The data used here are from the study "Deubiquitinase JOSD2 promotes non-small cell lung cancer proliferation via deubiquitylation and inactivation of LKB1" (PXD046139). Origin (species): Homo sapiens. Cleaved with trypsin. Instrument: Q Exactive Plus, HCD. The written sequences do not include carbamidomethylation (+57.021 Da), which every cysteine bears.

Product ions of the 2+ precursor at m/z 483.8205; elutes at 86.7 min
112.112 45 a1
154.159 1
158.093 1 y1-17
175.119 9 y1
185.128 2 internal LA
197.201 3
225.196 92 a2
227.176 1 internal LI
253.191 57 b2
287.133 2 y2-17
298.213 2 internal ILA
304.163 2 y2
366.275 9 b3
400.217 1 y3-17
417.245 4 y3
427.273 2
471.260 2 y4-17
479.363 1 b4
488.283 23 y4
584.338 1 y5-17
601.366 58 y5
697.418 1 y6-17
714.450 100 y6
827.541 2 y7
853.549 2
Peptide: [Delta:H(2)C(2)]-LLILALER
Certainty: 80%
Close rivals: something else - 20%